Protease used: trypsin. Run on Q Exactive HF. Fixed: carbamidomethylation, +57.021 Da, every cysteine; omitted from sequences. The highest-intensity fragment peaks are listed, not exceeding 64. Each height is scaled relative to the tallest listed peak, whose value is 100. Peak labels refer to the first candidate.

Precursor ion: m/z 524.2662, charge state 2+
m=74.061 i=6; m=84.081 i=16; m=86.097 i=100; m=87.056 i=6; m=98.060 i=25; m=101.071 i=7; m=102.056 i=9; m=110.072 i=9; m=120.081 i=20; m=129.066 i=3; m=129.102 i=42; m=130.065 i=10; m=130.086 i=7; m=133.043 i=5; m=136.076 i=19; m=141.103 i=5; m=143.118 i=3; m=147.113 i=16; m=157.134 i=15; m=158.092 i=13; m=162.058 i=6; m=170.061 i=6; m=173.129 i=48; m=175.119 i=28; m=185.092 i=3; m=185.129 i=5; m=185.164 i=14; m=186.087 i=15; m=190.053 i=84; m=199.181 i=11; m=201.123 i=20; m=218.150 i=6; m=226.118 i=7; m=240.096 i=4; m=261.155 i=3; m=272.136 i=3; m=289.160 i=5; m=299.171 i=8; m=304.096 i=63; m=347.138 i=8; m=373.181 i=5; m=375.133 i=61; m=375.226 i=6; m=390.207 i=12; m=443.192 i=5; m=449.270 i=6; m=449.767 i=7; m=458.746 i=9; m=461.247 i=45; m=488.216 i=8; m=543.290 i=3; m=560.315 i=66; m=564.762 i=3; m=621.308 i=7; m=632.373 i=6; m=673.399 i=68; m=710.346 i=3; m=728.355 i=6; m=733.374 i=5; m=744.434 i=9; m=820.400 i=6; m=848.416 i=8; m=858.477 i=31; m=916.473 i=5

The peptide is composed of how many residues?
8 residues.

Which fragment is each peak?
147.113 (y1 +K); 261.155 (y2 +N); 560.315 (y4 +IW); 673.399 (y5 +L); 744.434 (y6 +A); 858.477 (y7 +N); 190.053 (b1 +[+42.0106]-M[+15.9949]); 304.096 (b2 +N); 375.133 (b3 +A); 488.216 (b4 +L); 129.102 (y1-H2O); 130.086 (y1-NH3); 543.290 (y4-NH3); 240.096 (b2-CH4SO); 162.058 (a1); 347.138 (a3); 157.134 (int AL-CO); 158.092 (int NA-CO); 185.129 (int AL); 186.087 (int NA); 299.171 (int NAL); 84.081 (Imm-K-NH3); 86.097 (Imm-L/I); 87.056 (Imm-N)

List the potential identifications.
* [+42.0106]-M[+15.9949]NALIWNK: almost certain, 99%